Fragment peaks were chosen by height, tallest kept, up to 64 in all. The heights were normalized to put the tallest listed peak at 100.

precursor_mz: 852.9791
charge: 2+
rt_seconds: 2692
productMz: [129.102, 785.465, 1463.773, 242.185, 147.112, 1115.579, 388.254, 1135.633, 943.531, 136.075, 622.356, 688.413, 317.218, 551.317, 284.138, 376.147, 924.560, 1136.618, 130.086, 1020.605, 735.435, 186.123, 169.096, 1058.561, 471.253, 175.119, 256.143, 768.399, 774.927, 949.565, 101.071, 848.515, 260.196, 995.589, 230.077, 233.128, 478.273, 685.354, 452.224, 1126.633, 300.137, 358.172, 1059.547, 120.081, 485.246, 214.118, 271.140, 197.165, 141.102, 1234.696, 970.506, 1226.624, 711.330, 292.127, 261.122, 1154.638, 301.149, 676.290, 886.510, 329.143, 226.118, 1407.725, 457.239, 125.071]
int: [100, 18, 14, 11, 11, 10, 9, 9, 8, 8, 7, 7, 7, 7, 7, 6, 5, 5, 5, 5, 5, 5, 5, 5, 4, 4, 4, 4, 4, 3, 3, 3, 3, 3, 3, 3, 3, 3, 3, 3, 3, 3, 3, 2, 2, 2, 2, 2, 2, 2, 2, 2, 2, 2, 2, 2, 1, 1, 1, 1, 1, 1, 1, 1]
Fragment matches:
y1-H2O 129.102
y1-NH3 130.086
immonium Y 136.075
y1 147.112
int. GGD 230.077
b2 242.185
y2 260.196
int. YAG 292.127
y3 317.218
int. GGDV 329.143
int. KGGD 358.172
y4 388.254
b5 471.253
y5 551.317
y6 622.356
b7 685.354
y7 735.435
y8 848.515
y9 949.565
b10 970.506
y10 1020.605
y11 1135.633
b12-H2O 1136.618
b12 1154.638
y12 1234.696
y15 1463.773
Peptide: LKGGDVDATLLAYAGLK
Confidence: 99%
Theoretical neutral mass: 1703.9458 Da
Intensity explained: 62%
Backbone bonds with an ion: 13 of 16
Precursor neutral mass: 1703.944 Da
Order not shown by the fragments: L1-K2, G3-D5

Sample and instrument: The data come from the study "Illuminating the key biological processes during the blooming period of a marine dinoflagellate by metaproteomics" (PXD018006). Sample source (organism): Prorocentrum donghaiense. Sample conditions: material: cells (field phytoplankton); setting: coastal sea, dinoflagellate bloom area; extract: tryptic peptides, high-pH reversed-phase fraction. Cleavage enzyme: trypsin. The fragmentation method was HCD, and the measurements were made on Q Exactive HF.